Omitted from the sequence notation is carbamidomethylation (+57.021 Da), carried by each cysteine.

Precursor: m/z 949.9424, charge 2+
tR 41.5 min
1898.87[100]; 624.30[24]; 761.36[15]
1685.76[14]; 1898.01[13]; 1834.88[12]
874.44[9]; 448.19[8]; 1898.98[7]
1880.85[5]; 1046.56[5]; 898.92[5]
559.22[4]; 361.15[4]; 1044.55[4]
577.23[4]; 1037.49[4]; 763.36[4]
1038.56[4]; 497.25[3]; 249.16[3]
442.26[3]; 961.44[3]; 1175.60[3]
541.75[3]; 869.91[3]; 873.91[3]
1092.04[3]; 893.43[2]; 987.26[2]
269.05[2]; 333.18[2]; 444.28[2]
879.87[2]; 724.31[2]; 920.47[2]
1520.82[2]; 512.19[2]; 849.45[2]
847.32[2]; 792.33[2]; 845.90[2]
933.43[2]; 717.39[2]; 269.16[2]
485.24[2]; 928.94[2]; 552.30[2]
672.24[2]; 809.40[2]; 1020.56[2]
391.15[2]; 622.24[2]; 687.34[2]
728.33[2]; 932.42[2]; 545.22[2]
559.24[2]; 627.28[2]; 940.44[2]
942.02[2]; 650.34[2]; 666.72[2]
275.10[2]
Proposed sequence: NVM[Oxidation]SEFMGLIHGAYDAK
ID confidence: firm
Alternative assignments: -
Modifications: oxidation on M3
Share of listed intensity explained: 56%
Cleavages seen: 10 of 16
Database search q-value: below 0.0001
Order not shown by the fragments: N1-V2, G8-L9, G12-Y14, D15-K17
Peaks accounted for: 333.18: y3, 361.15: b3, 448.19: b4, 559.22: b5-H2O, 577.23: b5, 624.30: y6, 724.31: b6, 761.36: y7, 874.44: y8, 1044.55: y10, 1175.60: y11, 1685.76: y15, 1898.87: precursor

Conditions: The analysed material came from Caulobacter vibrioides NA1000. Peptides were generated by digestion with trypsin. What were the spectra measured on? timsTOF Pro.